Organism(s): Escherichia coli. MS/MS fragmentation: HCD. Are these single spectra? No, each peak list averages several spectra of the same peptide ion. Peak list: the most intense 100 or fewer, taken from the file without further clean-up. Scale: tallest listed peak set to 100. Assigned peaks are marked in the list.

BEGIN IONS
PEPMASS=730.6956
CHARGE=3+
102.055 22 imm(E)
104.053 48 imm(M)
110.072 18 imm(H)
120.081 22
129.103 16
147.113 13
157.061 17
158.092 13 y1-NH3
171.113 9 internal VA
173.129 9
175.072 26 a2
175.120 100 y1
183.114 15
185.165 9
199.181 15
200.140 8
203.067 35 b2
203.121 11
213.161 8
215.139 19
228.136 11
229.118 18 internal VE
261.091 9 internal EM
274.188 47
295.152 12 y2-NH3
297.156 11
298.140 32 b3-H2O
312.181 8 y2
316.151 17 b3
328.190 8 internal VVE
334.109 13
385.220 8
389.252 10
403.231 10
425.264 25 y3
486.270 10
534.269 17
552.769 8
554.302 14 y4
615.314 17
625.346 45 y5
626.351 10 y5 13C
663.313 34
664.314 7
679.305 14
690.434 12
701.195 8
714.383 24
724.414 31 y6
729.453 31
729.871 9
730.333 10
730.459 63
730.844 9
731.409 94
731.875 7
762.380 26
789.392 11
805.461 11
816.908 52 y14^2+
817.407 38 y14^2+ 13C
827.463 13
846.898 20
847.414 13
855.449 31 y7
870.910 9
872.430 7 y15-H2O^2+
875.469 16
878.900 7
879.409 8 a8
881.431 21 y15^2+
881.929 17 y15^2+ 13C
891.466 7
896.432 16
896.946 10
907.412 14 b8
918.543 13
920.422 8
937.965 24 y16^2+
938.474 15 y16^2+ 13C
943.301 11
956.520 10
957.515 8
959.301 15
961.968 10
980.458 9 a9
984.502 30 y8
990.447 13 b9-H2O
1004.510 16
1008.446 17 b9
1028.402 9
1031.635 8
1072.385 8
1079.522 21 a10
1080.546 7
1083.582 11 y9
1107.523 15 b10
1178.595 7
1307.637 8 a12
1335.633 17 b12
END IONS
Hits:
1. DSLLEPTETVVEMVAELHR and a sodium ion in place of a proton (+21.982 Da), position not fixed by the fragments (confidence 99%)
From protein: Nucleoid-associated protein YejK (yejK, P33920); Position in protein: 27-45; Species: Escherichia coli